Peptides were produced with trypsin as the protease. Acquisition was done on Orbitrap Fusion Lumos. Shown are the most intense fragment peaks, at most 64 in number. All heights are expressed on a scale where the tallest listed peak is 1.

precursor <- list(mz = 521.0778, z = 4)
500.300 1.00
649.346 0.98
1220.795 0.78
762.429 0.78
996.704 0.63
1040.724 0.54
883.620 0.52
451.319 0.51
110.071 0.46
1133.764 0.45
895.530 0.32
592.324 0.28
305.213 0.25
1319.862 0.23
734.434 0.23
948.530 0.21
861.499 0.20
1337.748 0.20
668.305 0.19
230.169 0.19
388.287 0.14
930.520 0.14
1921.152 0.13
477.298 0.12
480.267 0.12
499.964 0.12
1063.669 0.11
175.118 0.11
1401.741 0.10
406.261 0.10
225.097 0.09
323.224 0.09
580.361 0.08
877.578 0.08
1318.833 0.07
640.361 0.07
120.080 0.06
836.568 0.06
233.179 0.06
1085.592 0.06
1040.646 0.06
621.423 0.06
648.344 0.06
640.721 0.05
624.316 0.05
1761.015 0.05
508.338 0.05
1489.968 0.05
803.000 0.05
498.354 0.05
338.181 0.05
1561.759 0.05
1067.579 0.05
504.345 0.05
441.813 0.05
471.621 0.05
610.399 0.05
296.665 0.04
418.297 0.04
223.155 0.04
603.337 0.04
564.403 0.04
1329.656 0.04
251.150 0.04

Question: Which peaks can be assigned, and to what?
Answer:
451.319  y1
883.620  y2
996.704  y3
1133.764  y4
1220.795  y5
1319.862  y6
1489.968  y8
803.000  y9++
406.261  b1
477.298  b2
592.324  b3
649.346  b4
762.429  b5
861.499  b6
948.530  b7
1085.592  b8
930.520  b7-H2O
1067.579  b8-H2O
734.434  a5
223.155  internal HL-CO
225.097  internal SH
251.150  internal HL
338.181  internal SHL
110.071  imm. H
305.213  whole tag

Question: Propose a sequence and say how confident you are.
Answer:
1. [+304.2071]-TADGIVSHLK[+304.2071]K[+304.2071] (99%)

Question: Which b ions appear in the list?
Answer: b1, b2, b3, b4, b5, b6, b7 and b8.